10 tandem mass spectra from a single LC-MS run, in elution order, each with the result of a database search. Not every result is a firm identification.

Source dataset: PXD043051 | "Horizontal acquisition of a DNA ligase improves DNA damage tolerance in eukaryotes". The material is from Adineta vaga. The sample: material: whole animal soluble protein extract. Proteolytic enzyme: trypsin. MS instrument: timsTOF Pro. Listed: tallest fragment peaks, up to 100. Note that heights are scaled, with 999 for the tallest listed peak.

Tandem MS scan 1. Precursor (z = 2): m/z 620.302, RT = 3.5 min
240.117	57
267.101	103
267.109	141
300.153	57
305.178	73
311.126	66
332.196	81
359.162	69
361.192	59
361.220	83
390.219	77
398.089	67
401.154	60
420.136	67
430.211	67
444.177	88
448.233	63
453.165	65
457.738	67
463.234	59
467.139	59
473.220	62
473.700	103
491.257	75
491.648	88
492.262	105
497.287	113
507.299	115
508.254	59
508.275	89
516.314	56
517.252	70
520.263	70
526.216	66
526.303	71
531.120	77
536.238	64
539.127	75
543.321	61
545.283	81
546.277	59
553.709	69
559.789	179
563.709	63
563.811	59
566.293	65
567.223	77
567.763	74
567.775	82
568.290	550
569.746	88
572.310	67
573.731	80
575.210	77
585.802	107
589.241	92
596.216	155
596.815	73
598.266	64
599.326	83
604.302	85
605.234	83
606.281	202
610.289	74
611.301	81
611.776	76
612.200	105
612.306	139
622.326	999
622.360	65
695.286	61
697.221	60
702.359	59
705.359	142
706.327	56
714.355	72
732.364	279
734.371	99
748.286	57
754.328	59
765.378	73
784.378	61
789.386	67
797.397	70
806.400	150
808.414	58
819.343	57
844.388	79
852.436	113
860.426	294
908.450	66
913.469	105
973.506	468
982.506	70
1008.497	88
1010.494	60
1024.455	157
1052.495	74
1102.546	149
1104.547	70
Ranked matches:
- HELQQQDSVR (85%)
Peak annotations: y3+ (361.220) | y5+ (604.302) | y6+ (732.364) | y7+ (860.426) | y8+ (973.506) | y9+ (1102.546) | b2+ (267.109) | b4+ (508.254) | y6-H2O+ (714.355) | precursor-H2O++ (611.301)

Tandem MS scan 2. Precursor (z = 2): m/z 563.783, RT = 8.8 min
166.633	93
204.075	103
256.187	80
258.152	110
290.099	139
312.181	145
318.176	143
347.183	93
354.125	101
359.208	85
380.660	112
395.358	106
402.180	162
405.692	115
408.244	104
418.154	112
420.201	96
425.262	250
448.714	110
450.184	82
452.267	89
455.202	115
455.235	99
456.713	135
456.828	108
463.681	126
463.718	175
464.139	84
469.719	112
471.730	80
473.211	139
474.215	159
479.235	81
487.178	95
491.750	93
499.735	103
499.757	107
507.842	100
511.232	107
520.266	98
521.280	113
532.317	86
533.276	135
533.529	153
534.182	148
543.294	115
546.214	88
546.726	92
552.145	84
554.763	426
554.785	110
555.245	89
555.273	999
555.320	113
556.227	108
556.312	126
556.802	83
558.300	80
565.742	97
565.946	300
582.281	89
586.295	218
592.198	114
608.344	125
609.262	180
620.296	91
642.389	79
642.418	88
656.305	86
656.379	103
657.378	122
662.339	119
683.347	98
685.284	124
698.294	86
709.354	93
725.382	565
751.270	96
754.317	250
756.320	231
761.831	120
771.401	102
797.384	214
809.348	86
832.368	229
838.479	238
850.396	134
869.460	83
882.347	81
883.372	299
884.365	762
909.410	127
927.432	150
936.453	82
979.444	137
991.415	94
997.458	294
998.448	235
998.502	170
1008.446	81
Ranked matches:
- QC(cam)LYHLHR (50%)
Peak annotations: y2+ (312.181) | y3+ (425.262) | y5+ (725.382) | y6+ (838.479) | y7+ (998.502) | y7++ (499.757) | b3+ (402.180) | b5-NH3+ (685.284) | b6-H2O+ (797.384) | precursor-H2O++ (554.785) | precursor-NH3++ (555.273)

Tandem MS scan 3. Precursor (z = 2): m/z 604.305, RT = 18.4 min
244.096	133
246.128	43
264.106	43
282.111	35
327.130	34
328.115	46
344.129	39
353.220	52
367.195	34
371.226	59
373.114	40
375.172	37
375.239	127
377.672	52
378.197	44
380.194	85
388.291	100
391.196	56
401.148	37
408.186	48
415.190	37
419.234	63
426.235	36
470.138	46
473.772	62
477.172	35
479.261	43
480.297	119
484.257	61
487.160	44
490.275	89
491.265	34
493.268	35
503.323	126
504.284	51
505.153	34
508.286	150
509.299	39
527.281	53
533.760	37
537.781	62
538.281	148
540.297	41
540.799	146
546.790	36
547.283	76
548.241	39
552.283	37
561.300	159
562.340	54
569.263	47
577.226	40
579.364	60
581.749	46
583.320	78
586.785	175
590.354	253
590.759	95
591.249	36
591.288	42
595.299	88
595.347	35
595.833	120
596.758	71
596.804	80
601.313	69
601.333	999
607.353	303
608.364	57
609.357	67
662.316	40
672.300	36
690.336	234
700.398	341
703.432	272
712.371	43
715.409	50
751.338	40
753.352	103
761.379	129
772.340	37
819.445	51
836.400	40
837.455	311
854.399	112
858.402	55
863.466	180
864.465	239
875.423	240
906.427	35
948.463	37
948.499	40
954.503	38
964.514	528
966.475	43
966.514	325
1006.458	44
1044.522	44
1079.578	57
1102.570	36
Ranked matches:
- DQTC(cam)LSDLKK (98%)
Peak annotations: y3+ (388.291) | y4+ (503.323) | y5+ (590.354) | y6+ (703.432) | y7+ (863.466) | y8+ (964.514) | y9++ (546.790) | b2+ (244.096) | y9-H2O++ (537.781) | y9-NH3++ (538.281) | b3-H2O+ (327.130) | b3-NH3+ (328.115) | b4-H2O+ (487.160) | precursor-H2O++ (595.299) | internal-TC(cam)L (375.172)
Probably mixed in: KLEHVPELSR [z=2] - y3+ (375.239) | b4+ (508.286) | y5+ (601.333) | b5+ (607.353) | y6+ (700.398) | y7+ (837.455)

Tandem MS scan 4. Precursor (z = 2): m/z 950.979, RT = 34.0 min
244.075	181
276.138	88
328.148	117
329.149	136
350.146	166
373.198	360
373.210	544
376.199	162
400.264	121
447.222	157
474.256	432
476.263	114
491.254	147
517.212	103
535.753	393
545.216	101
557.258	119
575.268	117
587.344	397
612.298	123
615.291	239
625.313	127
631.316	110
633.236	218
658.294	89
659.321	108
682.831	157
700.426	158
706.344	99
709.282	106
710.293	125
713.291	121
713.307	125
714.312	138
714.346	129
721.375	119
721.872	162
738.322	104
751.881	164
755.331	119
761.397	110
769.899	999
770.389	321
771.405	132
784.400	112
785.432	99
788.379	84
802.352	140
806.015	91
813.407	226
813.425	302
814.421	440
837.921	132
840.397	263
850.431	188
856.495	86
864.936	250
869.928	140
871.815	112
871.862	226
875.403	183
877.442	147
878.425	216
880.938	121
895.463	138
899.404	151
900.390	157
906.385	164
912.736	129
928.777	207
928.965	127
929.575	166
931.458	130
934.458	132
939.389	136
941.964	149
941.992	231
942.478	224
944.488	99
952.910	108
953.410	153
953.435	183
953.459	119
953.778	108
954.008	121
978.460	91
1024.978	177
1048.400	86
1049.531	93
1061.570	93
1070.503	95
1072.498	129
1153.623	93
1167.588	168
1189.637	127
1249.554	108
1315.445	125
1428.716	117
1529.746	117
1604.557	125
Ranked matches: unidentified

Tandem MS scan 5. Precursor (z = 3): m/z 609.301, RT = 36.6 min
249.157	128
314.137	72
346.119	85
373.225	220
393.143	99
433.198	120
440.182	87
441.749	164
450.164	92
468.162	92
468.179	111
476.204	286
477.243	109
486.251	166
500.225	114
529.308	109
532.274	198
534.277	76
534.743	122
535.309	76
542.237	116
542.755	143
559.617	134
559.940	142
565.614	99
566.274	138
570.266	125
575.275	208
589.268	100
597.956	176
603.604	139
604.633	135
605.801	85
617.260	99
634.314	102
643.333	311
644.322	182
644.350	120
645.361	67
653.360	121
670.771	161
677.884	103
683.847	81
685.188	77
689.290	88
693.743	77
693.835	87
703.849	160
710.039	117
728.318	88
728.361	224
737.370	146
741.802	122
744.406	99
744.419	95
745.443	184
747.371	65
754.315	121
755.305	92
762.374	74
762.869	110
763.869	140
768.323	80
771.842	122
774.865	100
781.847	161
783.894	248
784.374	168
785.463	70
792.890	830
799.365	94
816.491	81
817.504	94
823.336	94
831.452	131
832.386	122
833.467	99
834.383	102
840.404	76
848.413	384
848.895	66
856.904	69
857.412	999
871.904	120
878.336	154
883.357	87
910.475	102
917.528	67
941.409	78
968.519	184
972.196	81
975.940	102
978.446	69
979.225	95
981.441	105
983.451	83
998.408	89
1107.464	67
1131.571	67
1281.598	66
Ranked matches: unidentified

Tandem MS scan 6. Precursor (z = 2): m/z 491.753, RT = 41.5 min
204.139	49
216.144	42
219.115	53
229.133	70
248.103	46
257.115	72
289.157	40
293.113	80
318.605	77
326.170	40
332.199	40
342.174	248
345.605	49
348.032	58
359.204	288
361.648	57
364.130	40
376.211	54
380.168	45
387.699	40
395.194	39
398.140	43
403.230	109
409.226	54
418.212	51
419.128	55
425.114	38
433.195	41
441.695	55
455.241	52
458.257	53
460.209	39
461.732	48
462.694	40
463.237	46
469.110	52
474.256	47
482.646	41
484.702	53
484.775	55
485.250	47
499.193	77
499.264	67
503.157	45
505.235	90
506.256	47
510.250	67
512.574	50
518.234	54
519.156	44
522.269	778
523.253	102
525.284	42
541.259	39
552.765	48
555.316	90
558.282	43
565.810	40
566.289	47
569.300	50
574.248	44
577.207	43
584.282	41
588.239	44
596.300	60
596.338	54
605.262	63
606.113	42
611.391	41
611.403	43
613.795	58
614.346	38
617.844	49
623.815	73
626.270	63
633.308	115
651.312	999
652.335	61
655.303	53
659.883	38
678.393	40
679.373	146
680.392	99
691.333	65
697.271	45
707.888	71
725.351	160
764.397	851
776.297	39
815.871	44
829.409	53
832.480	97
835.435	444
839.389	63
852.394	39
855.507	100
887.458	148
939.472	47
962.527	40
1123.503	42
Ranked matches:
- FAIEYPSR (90%)
Peak annotations: y3+ (359.204) | y4+ (522.269) | y5+ (651.312) | y6+ (764.397) | y7+ (835.435) | b2+ (219.115) | b3+ (332.199) | y3-NH3+ (342.174) | y4-NH3+ (505.235) | y5-H2O+ (633.308) | internal-EY (293.113)

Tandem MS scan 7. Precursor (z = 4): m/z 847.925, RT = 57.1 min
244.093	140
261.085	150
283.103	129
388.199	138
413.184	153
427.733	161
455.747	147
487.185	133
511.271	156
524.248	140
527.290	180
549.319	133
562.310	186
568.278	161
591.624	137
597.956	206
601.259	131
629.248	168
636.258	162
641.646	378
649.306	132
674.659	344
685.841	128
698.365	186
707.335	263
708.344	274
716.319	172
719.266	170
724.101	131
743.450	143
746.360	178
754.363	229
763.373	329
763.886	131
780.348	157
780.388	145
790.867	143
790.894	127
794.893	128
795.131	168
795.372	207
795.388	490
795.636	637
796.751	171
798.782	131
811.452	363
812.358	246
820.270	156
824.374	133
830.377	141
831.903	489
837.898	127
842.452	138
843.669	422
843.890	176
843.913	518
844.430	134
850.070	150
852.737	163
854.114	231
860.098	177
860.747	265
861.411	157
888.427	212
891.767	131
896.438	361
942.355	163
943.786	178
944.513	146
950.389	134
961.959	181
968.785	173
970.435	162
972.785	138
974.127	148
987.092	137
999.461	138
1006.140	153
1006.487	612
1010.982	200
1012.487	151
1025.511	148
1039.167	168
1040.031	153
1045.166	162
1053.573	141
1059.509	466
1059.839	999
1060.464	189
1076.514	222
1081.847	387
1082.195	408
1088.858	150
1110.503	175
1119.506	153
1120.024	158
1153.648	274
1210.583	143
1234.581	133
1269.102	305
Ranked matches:
- LVGQYHLLEVSETEQHLVC(cam)QGDHNEVVQK (55%)
Peak annotations: y9+ (1025.511) | y13++ (763.373) | y14++ (831.903) | y17++ (1010.982) | y19+++ (746.360) | y27+++ (1059.509) | b6+ (698.365) | b7+ (811.452) | b9+ (1053.573) | b9++ (527.290) | b23+++ (891.767) | b25+++ (972.785) | y10-H2O++ (568.278) | y13-H2O++ (754.363) | y19-NH3++ (1110.503) | b14-H2O++ (790.894) | precursor-NH3++++ (843.669) | precursor-NH3++++ M+1 (843.913) | y27+++ M+1 (1059.839)

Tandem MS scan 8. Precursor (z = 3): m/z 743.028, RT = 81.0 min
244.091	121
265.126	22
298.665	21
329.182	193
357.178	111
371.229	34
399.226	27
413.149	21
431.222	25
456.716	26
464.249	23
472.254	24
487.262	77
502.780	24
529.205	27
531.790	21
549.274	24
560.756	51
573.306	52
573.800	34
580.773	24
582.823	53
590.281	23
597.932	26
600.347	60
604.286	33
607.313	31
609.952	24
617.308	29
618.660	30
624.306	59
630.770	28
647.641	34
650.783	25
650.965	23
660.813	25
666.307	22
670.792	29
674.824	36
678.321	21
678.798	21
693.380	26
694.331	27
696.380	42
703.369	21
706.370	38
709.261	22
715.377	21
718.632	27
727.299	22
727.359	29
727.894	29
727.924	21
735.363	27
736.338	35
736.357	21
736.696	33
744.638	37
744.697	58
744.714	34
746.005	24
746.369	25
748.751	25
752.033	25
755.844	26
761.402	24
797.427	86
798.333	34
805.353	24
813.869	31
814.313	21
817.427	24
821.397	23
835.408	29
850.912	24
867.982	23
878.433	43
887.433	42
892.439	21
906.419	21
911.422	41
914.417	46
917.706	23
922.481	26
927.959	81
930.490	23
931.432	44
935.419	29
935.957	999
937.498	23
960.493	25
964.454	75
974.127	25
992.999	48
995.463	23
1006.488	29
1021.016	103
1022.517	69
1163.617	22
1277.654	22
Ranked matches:
- DAGIPENDRDAIYTFFINR (90%)
Peak annotations: y5+ (696.380) | y6+ (797.427) | y6++ (399.226) | y7+ (960.493) | y14++ (887.433) | y15++ (935.957) | y17++ (1021.016) | b3+ (244.091) | b4+ (357.178) | y14-H2O++ (878.433) | a4+ (329.182) | internal-PENDRD (727.299)

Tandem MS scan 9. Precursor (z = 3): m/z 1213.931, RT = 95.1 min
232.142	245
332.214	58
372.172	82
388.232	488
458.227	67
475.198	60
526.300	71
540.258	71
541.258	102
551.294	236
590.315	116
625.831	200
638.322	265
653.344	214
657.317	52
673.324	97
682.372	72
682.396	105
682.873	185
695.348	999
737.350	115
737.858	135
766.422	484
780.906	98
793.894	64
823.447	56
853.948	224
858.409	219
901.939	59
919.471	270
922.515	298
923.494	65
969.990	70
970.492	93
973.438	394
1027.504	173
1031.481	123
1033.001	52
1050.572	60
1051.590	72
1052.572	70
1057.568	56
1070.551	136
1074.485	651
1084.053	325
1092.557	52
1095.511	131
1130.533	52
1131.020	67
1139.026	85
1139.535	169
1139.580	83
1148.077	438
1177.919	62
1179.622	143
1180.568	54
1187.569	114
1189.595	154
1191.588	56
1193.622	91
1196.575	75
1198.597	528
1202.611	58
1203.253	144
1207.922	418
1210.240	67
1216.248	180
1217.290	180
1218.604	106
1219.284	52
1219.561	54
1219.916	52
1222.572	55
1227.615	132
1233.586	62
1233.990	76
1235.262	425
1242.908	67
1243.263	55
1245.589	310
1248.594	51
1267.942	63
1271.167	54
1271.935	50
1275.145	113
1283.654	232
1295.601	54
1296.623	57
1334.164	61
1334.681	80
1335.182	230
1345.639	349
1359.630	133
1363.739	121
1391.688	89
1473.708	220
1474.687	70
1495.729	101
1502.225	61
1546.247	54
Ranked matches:
- QC(cam)APGLLGVQEALPQQM(ox)SDLQADLSDYGSYGVGR (55%)
Peak annotations: y2+ (232.142) | y4+ (388.232) | y5+ (551.294) | y6+ (638.322) | y7+ (695.348) | y8+ (858.409) | y9+ (973.438) | y13+ (1359.630) | precursor-H2O+++ (1207.922)

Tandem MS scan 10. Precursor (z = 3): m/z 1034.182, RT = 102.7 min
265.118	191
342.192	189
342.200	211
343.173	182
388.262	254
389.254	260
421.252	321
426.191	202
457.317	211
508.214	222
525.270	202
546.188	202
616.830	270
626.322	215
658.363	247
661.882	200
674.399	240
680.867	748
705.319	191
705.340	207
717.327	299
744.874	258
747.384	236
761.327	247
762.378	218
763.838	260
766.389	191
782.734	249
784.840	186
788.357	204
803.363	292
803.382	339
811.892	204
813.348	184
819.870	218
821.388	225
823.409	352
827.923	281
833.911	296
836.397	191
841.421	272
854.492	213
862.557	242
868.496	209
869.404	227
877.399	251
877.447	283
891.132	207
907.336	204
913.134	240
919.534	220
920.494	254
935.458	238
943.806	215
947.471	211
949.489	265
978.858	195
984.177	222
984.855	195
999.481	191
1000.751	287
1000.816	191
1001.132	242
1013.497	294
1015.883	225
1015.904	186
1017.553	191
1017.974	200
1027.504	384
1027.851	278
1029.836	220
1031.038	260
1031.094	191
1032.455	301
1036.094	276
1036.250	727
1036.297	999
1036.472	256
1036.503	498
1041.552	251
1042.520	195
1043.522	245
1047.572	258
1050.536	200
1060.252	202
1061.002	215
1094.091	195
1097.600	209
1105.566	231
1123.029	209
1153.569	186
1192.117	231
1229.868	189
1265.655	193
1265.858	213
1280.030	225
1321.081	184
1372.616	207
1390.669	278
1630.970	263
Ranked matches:
- TYLFTYATVYDAISMPTLADMFELPVK (30%)
Peak annotations: y12++ (680.867) | b2+ (265.118) | b4+ (525.270) | b5+ (626.322) | b9-H2O+ (1042.520) | b9-H2O+ M+1 (1043.522)